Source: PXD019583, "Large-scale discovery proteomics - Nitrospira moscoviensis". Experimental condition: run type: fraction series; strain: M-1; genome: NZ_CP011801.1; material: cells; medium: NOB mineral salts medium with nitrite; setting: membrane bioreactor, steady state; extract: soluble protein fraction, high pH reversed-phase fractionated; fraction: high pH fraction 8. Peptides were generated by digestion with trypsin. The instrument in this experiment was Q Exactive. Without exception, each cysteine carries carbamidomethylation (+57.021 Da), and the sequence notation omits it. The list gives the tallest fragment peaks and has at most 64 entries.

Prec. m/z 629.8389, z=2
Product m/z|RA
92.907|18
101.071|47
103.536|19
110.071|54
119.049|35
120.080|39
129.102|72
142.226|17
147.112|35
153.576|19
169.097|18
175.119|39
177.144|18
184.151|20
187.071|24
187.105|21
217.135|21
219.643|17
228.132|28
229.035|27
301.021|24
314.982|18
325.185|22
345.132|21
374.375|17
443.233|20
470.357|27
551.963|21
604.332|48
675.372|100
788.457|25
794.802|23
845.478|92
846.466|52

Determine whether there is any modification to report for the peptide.
The answer is no.

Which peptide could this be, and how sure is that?
- ADVQGIALSAASR | 99%

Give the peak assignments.
y7 675.372
y9 845.478
y6 604.332
imm(Q) 101.071
y1 175.119
y8 788.457
b2 187.071

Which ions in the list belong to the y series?
y1, y6, y7, y8 and y9.

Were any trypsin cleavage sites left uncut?
Zero missed sites.